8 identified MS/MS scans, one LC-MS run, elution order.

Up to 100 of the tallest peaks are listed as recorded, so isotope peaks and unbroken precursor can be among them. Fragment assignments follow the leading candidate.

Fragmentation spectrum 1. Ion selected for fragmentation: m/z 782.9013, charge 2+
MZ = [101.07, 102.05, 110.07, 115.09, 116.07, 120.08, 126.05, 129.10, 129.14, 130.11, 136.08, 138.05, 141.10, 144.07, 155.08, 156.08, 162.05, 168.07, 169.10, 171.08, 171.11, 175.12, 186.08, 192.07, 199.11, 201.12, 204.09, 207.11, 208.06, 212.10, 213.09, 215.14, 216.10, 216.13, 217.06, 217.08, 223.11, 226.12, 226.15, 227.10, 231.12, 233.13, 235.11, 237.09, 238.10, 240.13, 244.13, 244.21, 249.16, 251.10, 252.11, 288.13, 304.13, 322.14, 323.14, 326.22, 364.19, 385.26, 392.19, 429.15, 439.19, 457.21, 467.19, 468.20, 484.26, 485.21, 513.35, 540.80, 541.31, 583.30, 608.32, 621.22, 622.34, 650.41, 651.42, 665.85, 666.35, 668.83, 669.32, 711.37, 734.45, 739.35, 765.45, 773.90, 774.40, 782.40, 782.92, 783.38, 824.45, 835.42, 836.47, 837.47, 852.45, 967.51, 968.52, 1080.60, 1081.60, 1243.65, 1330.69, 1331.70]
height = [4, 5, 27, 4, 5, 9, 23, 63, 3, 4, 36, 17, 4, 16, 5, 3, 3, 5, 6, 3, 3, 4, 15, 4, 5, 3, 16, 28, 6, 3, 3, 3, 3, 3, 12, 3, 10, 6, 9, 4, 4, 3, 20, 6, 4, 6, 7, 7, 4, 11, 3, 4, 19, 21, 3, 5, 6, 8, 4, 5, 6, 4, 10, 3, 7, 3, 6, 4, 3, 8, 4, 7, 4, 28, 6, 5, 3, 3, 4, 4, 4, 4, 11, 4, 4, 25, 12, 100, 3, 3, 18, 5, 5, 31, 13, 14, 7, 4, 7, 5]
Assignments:
ion	m/z
imm H	110.07
y1	116.07
imm Y	136.08
a2	207.11
YS-CO internal	223.11
b2	235.11
YS internal	251.10
YS internal isotope	252.11
b3-H2O	304.13
b3	322.14
b3 isotope	323.14
SYI internal	364.19
y3	385.26
a4	457.21
b4-H2O	467.19
b4-H2O isotope	468.20
y8^2+	484.26
b4	485.21
y4	513.35
y9^2+	540.80
y9^2+ isotope	541.31
y10^2+	622.34
y5	650.41
y11^2+	665.85
b11^2+	668.83
y6	765.45
p-H2O^2+	773.90
p-H2O^2+ isotope	774.40
y7	836.47
y7 isotope	837.47
y8	967.51
y8 isotope	968.52
y9	1080.60
y9 isotope	1081.60
y10	1243.65
y11	1330.69
y11 isotope	1331.70
Putative peptide: AYSYIMADHKRLP
P(correct): 99%
Alternative assignments: none
Calculated mass: 1563.7868 Da
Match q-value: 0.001

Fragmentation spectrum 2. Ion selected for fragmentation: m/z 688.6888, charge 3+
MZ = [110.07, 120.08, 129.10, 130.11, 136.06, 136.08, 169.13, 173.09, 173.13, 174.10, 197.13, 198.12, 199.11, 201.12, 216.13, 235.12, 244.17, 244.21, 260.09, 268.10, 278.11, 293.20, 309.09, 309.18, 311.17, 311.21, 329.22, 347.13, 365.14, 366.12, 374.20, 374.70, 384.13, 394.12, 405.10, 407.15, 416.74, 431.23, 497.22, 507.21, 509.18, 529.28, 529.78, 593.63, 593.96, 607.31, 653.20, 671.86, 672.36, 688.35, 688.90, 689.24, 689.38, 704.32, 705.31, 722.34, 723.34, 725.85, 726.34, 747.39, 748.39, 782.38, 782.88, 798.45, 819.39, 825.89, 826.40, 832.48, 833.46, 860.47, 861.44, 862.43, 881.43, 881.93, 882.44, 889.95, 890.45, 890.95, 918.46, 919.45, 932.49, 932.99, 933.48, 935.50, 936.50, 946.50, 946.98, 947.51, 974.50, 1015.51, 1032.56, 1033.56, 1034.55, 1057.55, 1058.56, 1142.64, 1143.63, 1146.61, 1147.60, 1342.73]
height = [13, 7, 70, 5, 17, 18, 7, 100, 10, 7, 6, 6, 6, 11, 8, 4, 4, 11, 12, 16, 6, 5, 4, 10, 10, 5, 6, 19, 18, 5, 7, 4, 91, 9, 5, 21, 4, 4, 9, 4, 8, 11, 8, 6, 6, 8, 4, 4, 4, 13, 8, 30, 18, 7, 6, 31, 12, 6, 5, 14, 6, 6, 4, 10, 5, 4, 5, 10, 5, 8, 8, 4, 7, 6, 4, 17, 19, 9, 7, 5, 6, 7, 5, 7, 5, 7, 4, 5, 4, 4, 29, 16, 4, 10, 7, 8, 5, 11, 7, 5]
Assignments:
ion	m/z
imm H	110.07
imm Y	136.08
y2	173.09
y2 isotope	174.10
b2-H2O	198.12
b2-NH3	199.11
b2	216.13
PVN internal	311.17
b3-H2O	311.21
b3	329.22
YDD internal	394.12
IYDD internal	507.21
b5	607.31
y12^2+	671.86
y12^2+ isotope	672.36
b6-H2O	704.32
b6-NH3	705.31
b6	722.34
b6 isotope	723.34
PHERIN internal	747.39
PHERIN internal isotope	748.39
y7	798.45
b7	819.39
b15-NH3^2+	881.43
b15-NH3^2+ isotope	881.93
b15-NH3^2+ 2nd isotope	882.44
b15^2+	889.95
b15^2+ isotope	890.45
b15^2+ 2nd isotope	890.95
b8	918.46
y8	935.50
y9	1032.56
y9 isotope	1033.56
y9 2nd isotope	1034.55
y10	1146.61
y10 isotope	1147.60
y12	1342.73
Putative peptide: KSIYDDPVNPHERINIPG
P(correct): 99%
Alternative assignments: none
Calculated mass: 2063.0436 Da
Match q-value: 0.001

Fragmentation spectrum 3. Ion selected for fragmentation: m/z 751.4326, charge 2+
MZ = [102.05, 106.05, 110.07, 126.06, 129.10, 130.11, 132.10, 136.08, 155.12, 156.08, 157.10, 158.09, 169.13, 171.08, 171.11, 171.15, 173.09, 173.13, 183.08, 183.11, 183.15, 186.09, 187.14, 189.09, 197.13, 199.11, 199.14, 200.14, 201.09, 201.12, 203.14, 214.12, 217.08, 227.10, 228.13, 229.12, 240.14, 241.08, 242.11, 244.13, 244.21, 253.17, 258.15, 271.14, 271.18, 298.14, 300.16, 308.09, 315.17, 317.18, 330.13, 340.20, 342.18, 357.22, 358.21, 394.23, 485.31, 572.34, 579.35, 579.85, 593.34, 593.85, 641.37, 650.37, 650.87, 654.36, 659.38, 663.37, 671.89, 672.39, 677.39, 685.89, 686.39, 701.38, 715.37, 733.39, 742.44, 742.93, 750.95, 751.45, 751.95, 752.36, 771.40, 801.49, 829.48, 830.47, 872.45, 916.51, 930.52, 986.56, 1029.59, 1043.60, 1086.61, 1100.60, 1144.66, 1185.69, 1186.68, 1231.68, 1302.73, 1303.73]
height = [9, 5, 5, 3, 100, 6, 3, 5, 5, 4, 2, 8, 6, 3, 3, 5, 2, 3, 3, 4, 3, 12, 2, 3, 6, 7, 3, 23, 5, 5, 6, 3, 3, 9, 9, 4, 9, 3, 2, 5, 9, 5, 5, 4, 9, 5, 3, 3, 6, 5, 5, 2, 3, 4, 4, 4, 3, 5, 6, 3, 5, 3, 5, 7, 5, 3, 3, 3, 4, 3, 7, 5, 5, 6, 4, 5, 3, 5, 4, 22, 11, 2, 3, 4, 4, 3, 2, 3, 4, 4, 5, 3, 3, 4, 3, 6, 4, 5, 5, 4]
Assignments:
ion	m/z
imm E	102.05
y1	132.10
b2-NH3	183.11
b2	200.14
y2	203.14
SLG-H2O internal	240.14
b3-H2O	253.17
SLG internal	258.15
GVN internal	271.14
b3	271.18
y3-NH3	300.16
y3	317.18
b4-H2O	340.20
GVNA internal	342.18
SLGV internal	357.22
b4	358.21
b6	572.34
b12^2+	593.34
b12^2+ isotope	593.85
b13-H2O^2+	641.37
b13^2+	650.37
b13^2+ isotope	650.87
b14^2+	685.89
b14^2+ isotope	686.39
b7	701.38
p-H2O^2+	742.44
p-NH3^2+	742.93
y8	801.49
b8	829.48
b9	916.51
y9	930.52
b10	1029.59
y10	1043.60
b11	1086.61
y11	1144.66
b12	1185.69
b12 isotope	1186.68
y12	1231.68
y13	1302.73
y13 isotope	1303.73
Putative peptide: AKASTLEKSLGVNAL
P(correct): 99%
Alternative assignments: none
Calculated mass: 1500.8512 Da
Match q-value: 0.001

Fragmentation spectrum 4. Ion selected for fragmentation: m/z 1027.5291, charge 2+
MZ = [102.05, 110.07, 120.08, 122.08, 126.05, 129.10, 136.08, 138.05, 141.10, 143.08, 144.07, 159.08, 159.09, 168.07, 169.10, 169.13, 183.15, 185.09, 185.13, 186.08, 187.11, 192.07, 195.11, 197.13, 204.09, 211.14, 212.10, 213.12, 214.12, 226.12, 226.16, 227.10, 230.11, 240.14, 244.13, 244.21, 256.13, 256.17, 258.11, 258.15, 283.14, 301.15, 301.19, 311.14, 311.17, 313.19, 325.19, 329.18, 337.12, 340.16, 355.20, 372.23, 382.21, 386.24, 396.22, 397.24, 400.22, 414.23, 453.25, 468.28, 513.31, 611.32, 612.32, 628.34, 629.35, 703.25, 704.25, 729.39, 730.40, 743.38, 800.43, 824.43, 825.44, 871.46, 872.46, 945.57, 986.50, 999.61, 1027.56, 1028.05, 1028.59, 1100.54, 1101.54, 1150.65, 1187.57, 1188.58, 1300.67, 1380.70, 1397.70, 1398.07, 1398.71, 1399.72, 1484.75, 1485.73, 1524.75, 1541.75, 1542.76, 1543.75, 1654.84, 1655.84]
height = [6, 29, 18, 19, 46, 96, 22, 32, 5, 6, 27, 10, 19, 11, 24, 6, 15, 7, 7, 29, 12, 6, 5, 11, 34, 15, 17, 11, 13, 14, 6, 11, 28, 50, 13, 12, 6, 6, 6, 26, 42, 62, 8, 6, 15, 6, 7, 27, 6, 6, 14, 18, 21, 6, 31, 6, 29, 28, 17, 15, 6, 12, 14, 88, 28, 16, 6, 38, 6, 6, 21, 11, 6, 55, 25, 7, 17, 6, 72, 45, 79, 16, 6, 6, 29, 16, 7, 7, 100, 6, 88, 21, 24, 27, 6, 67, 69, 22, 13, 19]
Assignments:
ion	m/z
imm E	102.05
b2-H2O	169.10
b2	187.11
SAA-H2O internal	212.10
AAA internal	214.12
AAT-H2O internal	226.12
SAA internal	230.11
b3-H2O	240.14
AAT internal	244.13
AAL internal	256.17
b3	258.15
SAAA internal	301.15
a4	301.19
b4-H2O	311.17
AALG internal	313.19
b4	329.18
LGSP internal	355.20
a5	372.23
b5-H2O	382.21
b5	400.22
b6	513.31
y5-NH3	611.32
y5	628.34
y5 isotope	629.35
y6	729.39
y7	800.43
y8	871.46
y8 isotope	872.46
y9	986.50
y10	1100.54
y10 isotope	1101.54
y11	1187.57
y12	1300.67
y13-NH3	1380.70
y13	1397.70
y13 isotope	1398.71
y13 2nd isotope	1399.72
y14	1484.75
y15-NH3	1524.75
y15	1541.75
y15 isotope	1542.76
y15 2nd isotope	1543.75
y16	1654.84
y16 isotope	1655.84
Putative peptide: VSAAALGSPLSNDAATPNRLE
P(correct): 99%
Alternative assignments: none
Calculated mass: 2053.0440 Da
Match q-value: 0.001

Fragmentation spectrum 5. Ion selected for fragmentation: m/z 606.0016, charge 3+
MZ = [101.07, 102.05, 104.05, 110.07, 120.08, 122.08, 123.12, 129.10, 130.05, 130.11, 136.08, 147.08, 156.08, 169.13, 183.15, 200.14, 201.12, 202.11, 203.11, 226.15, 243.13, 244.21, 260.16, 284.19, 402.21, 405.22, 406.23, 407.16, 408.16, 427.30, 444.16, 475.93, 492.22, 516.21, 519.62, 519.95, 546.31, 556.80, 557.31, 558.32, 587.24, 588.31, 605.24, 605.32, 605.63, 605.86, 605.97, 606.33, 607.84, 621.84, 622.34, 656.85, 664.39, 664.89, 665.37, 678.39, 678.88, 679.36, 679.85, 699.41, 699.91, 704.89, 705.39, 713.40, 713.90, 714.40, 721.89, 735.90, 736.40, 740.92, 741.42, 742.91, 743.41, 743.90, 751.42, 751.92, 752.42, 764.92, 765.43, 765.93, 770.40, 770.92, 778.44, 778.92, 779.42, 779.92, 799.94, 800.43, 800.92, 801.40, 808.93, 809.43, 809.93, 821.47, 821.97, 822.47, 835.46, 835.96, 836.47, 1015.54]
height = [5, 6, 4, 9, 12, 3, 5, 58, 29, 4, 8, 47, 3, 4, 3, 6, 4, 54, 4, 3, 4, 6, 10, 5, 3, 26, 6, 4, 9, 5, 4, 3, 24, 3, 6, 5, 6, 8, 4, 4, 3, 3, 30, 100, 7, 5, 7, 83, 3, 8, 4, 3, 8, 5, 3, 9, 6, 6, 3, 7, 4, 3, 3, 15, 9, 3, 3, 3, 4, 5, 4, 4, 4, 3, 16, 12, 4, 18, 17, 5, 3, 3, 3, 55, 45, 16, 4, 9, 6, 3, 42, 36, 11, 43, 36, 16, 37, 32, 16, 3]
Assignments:
ion	m/z
imm Q	101.07
imm E	102.05
imm M	104.05
imm F	120.08
y1-NH3	130.05
y1	147.08
b2	200.14
y2-NH3	243.13
y2	260.16
b12^2+	656.85
b13-NH3^2+	704.89
b13-NH3^2+ isotope	705.39
b13^2+	713.40
b13^2+ isotope	713.90
y13-NH3^2+	742.91
y13-NH3^2+ isotope	743.41
y13^2+	751.42
y13^2+ isotope	751.92
y13^2+ 2nd isotope	752.42
b14-NH3^2+	770.40
b14^2+	778.92
b14^2+ isotope	779.42
b14^2+ 2nd isotope	779.92
y14-NH3^2+	800.43
y14-NH3^2+ isotope	800.92
y14^2+	808.93
y14^2+ isotope	809.43
y14^2+ 2nd isotope	809.93
b15^2+	835.46
b15^2+ isotope	835.96
b15^2+ 2nd isotope	836.47
Putative peptide: AKDVRFGPEVRGLMLQ
P(correct): 99%
Alternative assignments: none
Calculated mass: 1814.9825 Da
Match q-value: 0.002

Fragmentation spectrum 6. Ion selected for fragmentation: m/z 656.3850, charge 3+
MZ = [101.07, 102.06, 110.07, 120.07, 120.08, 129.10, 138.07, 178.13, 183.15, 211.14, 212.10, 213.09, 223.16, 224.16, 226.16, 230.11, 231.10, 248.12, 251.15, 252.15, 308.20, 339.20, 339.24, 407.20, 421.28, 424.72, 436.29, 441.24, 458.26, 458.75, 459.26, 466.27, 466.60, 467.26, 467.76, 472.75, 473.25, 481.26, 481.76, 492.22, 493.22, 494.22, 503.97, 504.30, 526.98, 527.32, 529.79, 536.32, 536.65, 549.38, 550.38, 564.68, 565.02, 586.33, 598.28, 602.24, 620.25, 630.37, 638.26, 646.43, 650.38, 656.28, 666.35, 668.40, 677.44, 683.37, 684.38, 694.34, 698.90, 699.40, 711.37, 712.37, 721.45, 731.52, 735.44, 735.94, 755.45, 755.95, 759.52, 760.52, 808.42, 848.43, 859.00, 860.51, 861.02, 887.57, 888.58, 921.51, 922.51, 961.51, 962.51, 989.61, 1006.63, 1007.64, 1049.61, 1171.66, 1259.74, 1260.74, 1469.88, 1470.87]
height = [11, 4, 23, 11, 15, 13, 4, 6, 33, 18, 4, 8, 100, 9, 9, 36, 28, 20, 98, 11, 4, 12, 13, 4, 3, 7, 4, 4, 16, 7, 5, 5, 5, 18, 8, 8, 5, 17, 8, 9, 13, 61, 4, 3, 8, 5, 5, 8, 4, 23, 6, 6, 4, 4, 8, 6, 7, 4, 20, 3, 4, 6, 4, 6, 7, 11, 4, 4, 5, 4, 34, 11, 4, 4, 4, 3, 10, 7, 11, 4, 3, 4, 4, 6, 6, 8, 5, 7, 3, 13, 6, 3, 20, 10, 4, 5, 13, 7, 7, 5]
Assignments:
ion	m/z
imm Q	101.07
y1-H2O	102.06
imm H	110.07
y1	120.07
IP-CO internal	183.15
IP internal	211.14
a2	223.16
a2 isotope	224.16
PK internal	226.16
y2-H2O	230.11
y2-NH3	231.10
y2	248.12
b2	251.15
b2 isotope	252.15
PIP internal	308.20
PIQ internal	339.20
IPK internal	339.24
PIPI internal	421.28
b7^2+	424.72
PIKP internal	436.29
y4-NH3	441.24
y4	458.26
b8-NH3^2+	472.75
b8-NH3^2+ isotope	473.25
b8^2+	481.26
b8^2+ isotope	481.76
b9^2+	529.79
PIKPI internal	549.38
PIKPI internal isotope	550.38
b10^2+	586.33
PKENE internal	598.28
PIKPIP internal	646.43
b11^2+	650.38
y6	668.40
b12^2+	698.90
b12^2+ isotope	699.40
PKENEL internal	711.37
PKENEL internal isotope	712.37
b13^2+	755.45
b13^2+ isotope	755.95
b7	848.43
y15^2+	859.00
b15^2+	860.51
b15^2+ isotope	861.02
b8	961.51
b8 isotope	962.51
y9-NH3	989.61
y9	1006.63
y9 isotope	1007.64
b10	1171.66
Putative peptide: HIPKENELPIKPIPIQT
P(correct): 99%
Alternative assignments: none
Calculated mass: 1966.1251 Da
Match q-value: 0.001

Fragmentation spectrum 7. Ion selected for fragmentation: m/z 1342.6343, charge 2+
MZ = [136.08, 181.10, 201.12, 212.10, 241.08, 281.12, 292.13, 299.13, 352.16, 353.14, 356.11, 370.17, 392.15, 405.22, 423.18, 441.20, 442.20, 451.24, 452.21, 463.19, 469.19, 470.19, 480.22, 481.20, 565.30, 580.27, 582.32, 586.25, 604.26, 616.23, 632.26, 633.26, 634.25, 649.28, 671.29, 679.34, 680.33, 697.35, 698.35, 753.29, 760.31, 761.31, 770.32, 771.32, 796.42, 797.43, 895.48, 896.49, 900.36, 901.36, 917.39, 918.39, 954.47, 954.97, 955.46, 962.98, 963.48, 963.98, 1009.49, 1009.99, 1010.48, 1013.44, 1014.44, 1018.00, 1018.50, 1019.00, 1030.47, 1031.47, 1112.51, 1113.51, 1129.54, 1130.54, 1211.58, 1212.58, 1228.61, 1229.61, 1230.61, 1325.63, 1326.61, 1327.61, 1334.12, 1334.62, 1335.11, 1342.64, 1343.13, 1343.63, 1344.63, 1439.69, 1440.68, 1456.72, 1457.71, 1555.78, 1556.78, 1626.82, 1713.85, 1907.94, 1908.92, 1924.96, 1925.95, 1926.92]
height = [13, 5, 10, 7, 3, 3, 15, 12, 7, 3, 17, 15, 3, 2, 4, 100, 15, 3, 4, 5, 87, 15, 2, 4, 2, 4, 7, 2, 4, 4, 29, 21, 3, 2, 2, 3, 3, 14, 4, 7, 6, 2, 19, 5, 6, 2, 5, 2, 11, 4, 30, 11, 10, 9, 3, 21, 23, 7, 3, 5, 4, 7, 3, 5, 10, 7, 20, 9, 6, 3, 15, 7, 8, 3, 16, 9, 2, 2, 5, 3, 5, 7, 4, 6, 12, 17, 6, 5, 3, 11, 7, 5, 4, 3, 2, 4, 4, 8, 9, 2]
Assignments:
ion	m/z
imm Y	136.08
PN internal	212.10
b2	241.08
PNS-H2O internal	281.12
YQ internal	292.13
PNS internal	299.13
b3	356.11
PNSA internal	370.17
IYQ internal	405.22
a4	441.20
a4 isotope	442.20
b4	469.19
b4 isotope	470.19
PNSAVL internal	582.32
a5	604.26
y5-NH3	616.23
b5	632.26
b5 isotope	633.26
y6-NH3	753.29
b6	760.31
b6 isotope	761.31
y6	770.32
y6 isotope	771.32
y7-NH3	900.36
y7-NH3 isotope	901.36
y7	917.39
y7 isotope	918.39
y17-NH3^2+	954.47
y17-NH3^2+ isotope	954.97
y17-NH3^2+ 2nd isotope	955.46
y17^2+	962.98
y17^2+ isotope	963.48
y17^2+ 2nd isotope	963.98
y8-NH3	1013.44
y8-NH3 isotope	1014.44
y18-NH3^2+	1018.50
y18-NH3^2+ isotope	1019.00
y8	1030.47
y8 isotope	1031.47
y9-NH3	1112.51
y9-NH3 isotope	1113.51
y9	1129.54
y9 isotope	1130.54
y10-NH3	1211.58
y10-NH3 isotope	1212.58
y10	1228.61
y10 isotope	1229.61
y10 2nd isotope	1230.61
y11-H2O	1325.63
y11-NH3	1326.61
y11-NH3 isotope	1327.61
p-NH3^2+	1334.12
p-NH3^2+ isotope	1334.62
p-NH3^2+ 2nd isotope	1335.11
p^2+	1342.64
p^2+ isotope	1343.13
p^2+ 2nd isotope	1343.63
y12-NH3	1439.69
y12-NH3 isotope	1440.68
y12	1456.72
y12 isotope	1457.71
y13	1555.78
y13 isotope	1556.78
y14	1626.82
y15	1713.85
y17-NH3	1907.94
y17	1924.96
Putative peptide: [-17.0265]-QEDIYQPNSAVLDVVIFHRDDNN
P(correct): 99%
Alternative assignments: none
Calculated mass: 2683.2514 Da
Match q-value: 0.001

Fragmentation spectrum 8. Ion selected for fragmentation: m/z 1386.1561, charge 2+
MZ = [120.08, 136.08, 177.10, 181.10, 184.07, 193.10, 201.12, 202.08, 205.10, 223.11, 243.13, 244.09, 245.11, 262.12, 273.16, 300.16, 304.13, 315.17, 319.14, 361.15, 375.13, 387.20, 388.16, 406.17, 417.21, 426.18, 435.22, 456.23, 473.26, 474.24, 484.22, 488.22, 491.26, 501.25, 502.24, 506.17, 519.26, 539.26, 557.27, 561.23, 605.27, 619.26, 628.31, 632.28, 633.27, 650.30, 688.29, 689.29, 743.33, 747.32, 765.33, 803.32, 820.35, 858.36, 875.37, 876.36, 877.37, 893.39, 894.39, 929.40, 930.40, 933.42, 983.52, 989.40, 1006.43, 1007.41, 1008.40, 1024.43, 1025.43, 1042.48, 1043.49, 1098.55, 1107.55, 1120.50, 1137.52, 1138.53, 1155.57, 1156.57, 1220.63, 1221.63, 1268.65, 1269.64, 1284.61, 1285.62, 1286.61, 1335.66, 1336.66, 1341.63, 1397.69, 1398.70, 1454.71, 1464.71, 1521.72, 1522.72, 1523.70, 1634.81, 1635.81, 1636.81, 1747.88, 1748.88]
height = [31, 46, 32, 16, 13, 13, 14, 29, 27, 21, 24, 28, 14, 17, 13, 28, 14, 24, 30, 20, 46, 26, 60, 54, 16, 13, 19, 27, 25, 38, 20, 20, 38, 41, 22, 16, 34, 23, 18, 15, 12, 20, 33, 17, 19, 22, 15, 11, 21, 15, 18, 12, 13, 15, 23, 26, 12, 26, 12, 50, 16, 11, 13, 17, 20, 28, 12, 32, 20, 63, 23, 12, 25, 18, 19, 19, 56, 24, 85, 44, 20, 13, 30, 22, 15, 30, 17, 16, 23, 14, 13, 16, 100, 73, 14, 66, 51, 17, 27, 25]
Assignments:
ion	m/z
imm F	120.08
imm Y	136.08
a2	177.10
y1	181.10
NS-H2O internal	184.07
SL internal	201.12
NS internal	202.08
b2	205.10
LE internal	243.13
DQ internal	244.09
FN internal	262.12
LGE internal	300.16
NSL internal	315.17
b3	319.14
MDQ internal	375.13
b4-H2O	388.16
b4	406.17
LMDQ internal	488.22
a5	491.26
b5-H2O	501.25
MDQM internal	506.17
b5	519.26
b6-H2O	632.28
b6-NH3	633.27
b6	650.30
b7-H2O	747.32
b7	765.33
b8-H2O	875.37
b8-NH3	876.36
b8-NH3 isotope	877.37
b8	893.39
b8 isotope	894.39
b9-NH3	1007.41
b9	1024.43
b9 isotope	1025.43
y9	1107.55
b10-NH3	1120.50
b10	1137.52
b10 isotope	1138.53
y10	1220.63
y10 isotope	1221.63
y11	1335.66
y11 isotope	1336.66
y12	1464.71
y13	1521.72
y13 isotope	1522.72
y14	1634.81
y14 isotope	1635.81
y14 2nd isotope	1636.81
y15	1747.88
y15 isotope	1748.88
Putative peptide: GFNSLMDQMILGEDLRNEDLLEGY-[-0.9840]
P(correct): 99%
Alternative assignments: none
Calculated mass: 2770.2942 Da
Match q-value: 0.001

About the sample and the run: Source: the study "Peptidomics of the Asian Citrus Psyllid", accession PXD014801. The sample material stems from Diaphorina citri. The peptides under study were measured in the absence of a protease digestion step. The measurements were made on Orbitrap Fusion Lumos.